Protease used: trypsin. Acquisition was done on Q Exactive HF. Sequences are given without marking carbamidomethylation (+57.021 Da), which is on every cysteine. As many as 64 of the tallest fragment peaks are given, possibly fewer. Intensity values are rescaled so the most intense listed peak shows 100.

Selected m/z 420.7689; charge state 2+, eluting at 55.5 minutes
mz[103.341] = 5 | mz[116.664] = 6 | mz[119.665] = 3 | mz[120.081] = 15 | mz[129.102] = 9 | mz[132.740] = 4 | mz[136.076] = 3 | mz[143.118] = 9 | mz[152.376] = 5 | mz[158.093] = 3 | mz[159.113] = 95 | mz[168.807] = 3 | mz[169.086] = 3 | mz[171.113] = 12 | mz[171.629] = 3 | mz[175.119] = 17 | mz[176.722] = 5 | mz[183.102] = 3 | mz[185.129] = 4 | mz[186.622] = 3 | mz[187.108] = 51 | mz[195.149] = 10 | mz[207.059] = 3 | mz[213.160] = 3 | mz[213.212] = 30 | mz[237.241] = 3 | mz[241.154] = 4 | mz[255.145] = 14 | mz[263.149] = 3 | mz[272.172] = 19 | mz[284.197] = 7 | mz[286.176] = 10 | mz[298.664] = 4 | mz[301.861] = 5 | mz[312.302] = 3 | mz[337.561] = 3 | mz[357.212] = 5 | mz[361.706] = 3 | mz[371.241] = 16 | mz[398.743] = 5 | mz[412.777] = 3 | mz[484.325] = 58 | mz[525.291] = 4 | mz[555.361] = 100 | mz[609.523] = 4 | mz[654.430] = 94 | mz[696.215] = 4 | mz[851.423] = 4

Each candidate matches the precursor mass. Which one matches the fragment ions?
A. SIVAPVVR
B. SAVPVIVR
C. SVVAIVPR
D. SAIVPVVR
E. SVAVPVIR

C, sequence SVVAIVPR. For the b and y ions, the match counts are 1 for A, 1 for B, 9 for C, 1 for D and 5 for E.

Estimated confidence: 99%
Explained peaks: {"175.119": "y1", "272.172": "y2", "371.241": "y3", "484.325": "y4", "555.361": "y5", "654.430": "y6", "187.108": "b2", "286.176": "b3", "357.212": "b4", "158.093": "y1-NH3", "255.145": "y2-NH3", "159.113": "a2", "143.118": "internal VA-CO", "171.113": "internal VA", "185.129": "internal AI", "213.160": "internal IV", "284.197": "internal VAI"}